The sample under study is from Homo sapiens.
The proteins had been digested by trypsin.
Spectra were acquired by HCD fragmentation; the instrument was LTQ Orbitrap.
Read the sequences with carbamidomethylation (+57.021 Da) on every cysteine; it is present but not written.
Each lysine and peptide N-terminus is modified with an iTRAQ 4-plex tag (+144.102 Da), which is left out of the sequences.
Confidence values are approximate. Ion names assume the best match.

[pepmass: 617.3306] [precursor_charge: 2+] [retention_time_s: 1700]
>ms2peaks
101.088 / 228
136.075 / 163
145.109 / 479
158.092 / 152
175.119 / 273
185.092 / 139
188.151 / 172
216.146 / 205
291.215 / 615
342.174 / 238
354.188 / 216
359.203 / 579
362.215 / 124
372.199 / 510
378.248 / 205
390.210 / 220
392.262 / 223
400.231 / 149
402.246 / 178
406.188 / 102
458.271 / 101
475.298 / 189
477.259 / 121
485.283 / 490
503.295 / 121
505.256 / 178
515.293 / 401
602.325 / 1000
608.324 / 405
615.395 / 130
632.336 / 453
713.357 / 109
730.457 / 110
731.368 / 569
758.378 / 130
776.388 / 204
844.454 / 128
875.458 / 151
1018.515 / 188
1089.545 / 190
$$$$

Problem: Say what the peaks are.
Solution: 175.12 is y1 +R | 359.20 is y3 +PS | 458.27 is y4 +V | 515.29 is y5 +G | 602.33 is y6 +S | 731.37 is y7 +E | 844.45 is y8 +L | 1018.52 is y10 +SS | 216.15 is b1 +A | 390.21 is b3 +SS | 503.30 is b4 +L | 632.34 is b5 +E | 776.39 is b7 +SG | 875.46 is b8 +V | 158.09 is y1-NH3 | 342.17 is y3-NH3 | 713.36 is y7-H2O | 372.20 is b3-H2O | 485.28 is b4-H2O | 758.38 is b7-H2O | 188.15 is a1 | 362.22 is a3 | 475.30 is a4 | 608.32 is precursor-H2O^2 | 185.09 is int(PS) | 145.11 is cleaved tag

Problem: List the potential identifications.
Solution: ASSLESGVPSR
Probability correct: 99%

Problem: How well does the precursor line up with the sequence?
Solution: Against the calculated m/z of 617.3314, the error is -1.3 ppm.